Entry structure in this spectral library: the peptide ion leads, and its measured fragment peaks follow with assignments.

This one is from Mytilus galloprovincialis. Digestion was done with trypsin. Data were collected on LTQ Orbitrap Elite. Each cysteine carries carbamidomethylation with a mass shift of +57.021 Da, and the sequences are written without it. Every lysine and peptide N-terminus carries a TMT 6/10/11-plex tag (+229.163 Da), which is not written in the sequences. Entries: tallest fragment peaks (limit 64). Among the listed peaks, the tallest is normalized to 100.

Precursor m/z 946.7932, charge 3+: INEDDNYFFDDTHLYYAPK
BEGIN PEAKS
110.071,100% (Imm-H)
113.972,9%
120.081,38% (Imm-F)
134.716,12%
136.076,39% (Imm-Y)
139.083,7%
141.326,7%
148.955,7%
150.314,8%
152.304,7%
199.695,7%
204.475,9%
230.170,44% (cleaved tag)
232.078,8%
253.242,73%
255.261,68%
261.269,66%
264.670,8%
266.693,7%
301.156,7%
333.868,8%
353.997,8%
358.982,8%
359.925,8%
386.264,9%
388.069,8%
430.898,8%
468.076,8%
473.330,84% (y2+)
492.664,12%
520.469,10%
535.607,10%
544.368,24% (y3+)
544.656,9%
586.339,13% (b3+)
609.938,9%
618.547,9%
627.752,10%
631.430,10%
677.062,10%
681.377,9%
697.968,11%
701.370,19% (b4+)
707.427,25% (y4+)
816.394,30% (b5+)
870.495,53% (y5+)
886.484,10%
929.790,10%
930.442,89% (b6+)
931.149,11%
984.576,17%
984.669,11%
1002.366,11%
1065.502,17% (a7+)
1093.503,54% (b7+)
1122.870,14%
1125.888,12%
1178.114,18%
1240.565,33% (b8+)
1286.623,15%
1335.017,14%
1526.256,14%
1617.677,52% (b11+)
1946.168,21%
END PEAKS
Posterior probability: 99%

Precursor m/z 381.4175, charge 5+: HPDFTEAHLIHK
BEGIN PEAKS
102.054,7% (Imm-E)
110.071,100% (Imm-H)
120.080,28% (Imm-F)
170.121,4%
173.149,4%
176.159,4%
181.108,4% (internal-AH-CO)
185.092,7% (internal-PD-CO)
209.103,12% (internal-AH)
213.087,13% (internal-PD)
223.155,11% (internal-HL-CO)
230.170,77% (cleaved tag)
231.097,4% (internal-TE)
235.107,21%
251.150,11% (internal-HL)
251.247,21%
253.241,15%
257.254,15%
261.268,16%
290.158,4% (b3++)
322.187,5% (internal-AHL)
338.145,5% (internal-EAH)
339.233,18% (a1+)
349.303,5%
360.155,6% (internal-PDF)
364.234,5% (internal-HLI)
367.228,47% (b1+)
376.275,55% (y1+)
439.193,4% (internal-TEAH)
513.334,52% (y2+)
579.308,14% (b3+)
626.417,34% (y3+)
726.375,6% (b4+)
739.501,15% (y4+)
1027.500,6% (b7+)
END PEAKS
Posterior probability: 99%